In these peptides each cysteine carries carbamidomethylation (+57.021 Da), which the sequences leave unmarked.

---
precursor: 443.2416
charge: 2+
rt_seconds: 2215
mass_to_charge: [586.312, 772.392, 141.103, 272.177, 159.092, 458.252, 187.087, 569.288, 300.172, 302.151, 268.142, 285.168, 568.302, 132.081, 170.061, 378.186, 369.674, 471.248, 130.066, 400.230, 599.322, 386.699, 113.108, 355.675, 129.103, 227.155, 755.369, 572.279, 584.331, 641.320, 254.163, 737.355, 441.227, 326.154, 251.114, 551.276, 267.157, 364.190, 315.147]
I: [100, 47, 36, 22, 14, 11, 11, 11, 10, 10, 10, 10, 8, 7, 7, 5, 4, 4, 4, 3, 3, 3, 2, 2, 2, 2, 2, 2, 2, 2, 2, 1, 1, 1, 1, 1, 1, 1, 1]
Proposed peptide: LWQRPW, probable, 95%
Modified residues: none
Fragment assignments: 159.092 immonium W | 187.087 y1-H2O | 254.163 RP internal | 272.177 a2 | 285.168 QR internal | 300.172 b2 | 302.151 y2 | 315.147 WQ internal | 378.186 y5-NH3^2 | 386.699 y5^2 | 441.227 y3-NH3 | 458.252 y3 | 471.248 WQR internal | 568.302 y4-H2O | 569.288 y4-NH3 | 584.331 b4 | 586.312 y4 | 755.369 y5-NH3 | 772.392 y5

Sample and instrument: The sample comes from Homo sapiens. Fragmentation was done with HCD.